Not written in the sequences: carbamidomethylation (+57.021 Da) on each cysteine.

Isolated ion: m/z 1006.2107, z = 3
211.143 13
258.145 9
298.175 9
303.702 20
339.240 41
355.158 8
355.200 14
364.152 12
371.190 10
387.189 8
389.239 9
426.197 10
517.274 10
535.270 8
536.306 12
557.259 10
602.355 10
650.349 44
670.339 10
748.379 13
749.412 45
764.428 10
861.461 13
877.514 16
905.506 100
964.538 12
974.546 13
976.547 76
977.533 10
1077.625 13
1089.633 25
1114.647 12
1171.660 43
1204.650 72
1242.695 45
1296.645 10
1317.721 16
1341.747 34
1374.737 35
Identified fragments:
| m/z | ion |
|---|---|
| 389.239 | y3 +IEK |
| 536.306 | y4 +F |
| 650.349 | y5 +N |
| 749.412 | y6 +V |
| 905.506 | y8 +GV |
| 976.547 | y9 +A |
| 1089.633 | y10 +I |
| 1204.650 | y11 +D |
| 1317.721 | y12 +I |
| 1374.737 | y13 +G |
| 298.175 | b3 +ISP |
| 964.538 | b10 |
| 1077.625 | b11 +I |
| 258.145 | y2-H2O |
| 211.143 | internal PL |
| 339.240 | internal PLK |
| 355.158 | internal PAAD |
| 371.190 | internal ADAI |
| 426.197 | internal PAADA |
Best match: ISPLKPAADAITFDTTGIDIAGVVNFIEK (confidence 0.90)
PTMs: none; Theoretical neutral mass: 3015.6169 Da; Mass error: -2.2 ppm; Explained intensity: 64%; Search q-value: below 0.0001; Neutral mass: 3015.610 Da

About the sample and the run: The sample comes from Streptococcus mutans serotype C. Sample conditions: material: cytoplasmic membrane; medium: Terleckyj defined medium; genotype: sfp deletion. The digest was prepared with trypsin. Acquisition instrument: Q Exactive HF.